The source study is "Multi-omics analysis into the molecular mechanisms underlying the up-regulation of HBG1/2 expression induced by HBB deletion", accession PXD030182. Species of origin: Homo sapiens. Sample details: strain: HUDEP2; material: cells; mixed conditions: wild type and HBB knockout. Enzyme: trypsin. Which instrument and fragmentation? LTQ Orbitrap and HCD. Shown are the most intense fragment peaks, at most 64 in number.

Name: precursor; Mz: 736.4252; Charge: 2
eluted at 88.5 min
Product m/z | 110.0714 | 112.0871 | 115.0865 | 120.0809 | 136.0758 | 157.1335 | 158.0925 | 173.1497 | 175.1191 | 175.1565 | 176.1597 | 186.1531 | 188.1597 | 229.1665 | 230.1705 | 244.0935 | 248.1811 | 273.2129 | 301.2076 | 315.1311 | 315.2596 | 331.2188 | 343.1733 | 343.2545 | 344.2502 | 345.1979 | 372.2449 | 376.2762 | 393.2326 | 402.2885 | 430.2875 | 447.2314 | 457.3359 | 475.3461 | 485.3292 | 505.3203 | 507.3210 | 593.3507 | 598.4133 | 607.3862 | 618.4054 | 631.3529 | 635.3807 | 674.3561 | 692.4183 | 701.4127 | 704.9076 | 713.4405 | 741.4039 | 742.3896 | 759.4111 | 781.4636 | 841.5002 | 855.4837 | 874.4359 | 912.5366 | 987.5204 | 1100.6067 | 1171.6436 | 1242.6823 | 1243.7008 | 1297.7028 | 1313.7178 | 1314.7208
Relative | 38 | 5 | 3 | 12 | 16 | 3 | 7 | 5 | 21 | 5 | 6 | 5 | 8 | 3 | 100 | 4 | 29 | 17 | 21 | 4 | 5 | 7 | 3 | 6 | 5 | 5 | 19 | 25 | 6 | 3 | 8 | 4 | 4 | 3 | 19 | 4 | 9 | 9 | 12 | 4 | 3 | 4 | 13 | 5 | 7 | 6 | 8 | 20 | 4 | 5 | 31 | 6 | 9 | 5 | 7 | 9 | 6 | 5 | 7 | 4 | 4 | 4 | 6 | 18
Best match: (+229.16)-AALLDQALSNAR
Match confidence: 0.99
Other candidates: none close
PTMs: a TMT 6/10/11-plex tag on the N-terminus
Chemical formula: C60[13C]4H111N18[15N]O20
Theoretical neutral mass: 1470.8357 Da
Precursor error: +0.1 ppm
Backbone bonds with an ion: 9 of 11
Residues the ladder does not order: S9-A11
Identified fragments: y1 = 175.1191; y4 = 447.2314; y6 = 631.3529; y7 = 759.4111; y8 = 874.4359; y9 = 987.5204; y10 = 1100.6067; y11 = 1171.6436; b1 = 301.2076; b2 = 372.2449; b3 = 485.3292; b4 = 598.4133; b5 = 713.4405; b6 = 841.5002; b7 = 912.5366; y1-17 = 158.0925; y3-17 = 343.1733; y7-18 = 741.4039; y7-17 = 742.3896; a1 = 273.2129; a2 = 344.2502; a3 = 457.3359; int(DQA) = 315.1311; imm(R-17) = 112.0871; whole tag = 230.1705